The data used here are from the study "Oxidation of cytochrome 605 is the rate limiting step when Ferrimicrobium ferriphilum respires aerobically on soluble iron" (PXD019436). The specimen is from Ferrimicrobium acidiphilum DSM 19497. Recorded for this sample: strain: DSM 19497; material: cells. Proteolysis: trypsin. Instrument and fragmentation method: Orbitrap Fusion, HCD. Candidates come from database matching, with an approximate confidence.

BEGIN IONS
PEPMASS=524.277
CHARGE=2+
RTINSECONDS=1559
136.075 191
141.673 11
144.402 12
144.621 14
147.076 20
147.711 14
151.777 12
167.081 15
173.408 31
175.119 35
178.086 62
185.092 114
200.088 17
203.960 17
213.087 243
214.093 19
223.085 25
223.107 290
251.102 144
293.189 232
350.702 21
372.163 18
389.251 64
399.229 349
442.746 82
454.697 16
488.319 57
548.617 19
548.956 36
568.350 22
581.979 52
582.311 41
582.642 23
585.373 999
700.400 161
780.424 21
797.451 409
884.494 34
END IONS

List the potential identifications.
YSPDPVTIR
Estimated confidence: 0.99

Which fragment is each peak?
136.075 (immonium Y), 167.081 (SP-H2O internal), 175.119 (y1), 185.092 (SP internal), 213.087 (PD internal), 223.107 (a2), 251.102 (b2), 293.189 (y5 2+), 350.702 (y6 2+), 389.251 (y3), 399.229 (y7 2+), 442.746 (y8 2+), 488.319 (y4), 568.350 (y5-NH3), 585.373 (y5), 700.400 (y6), 780.424 (y7-NH3), 797.451 (y7)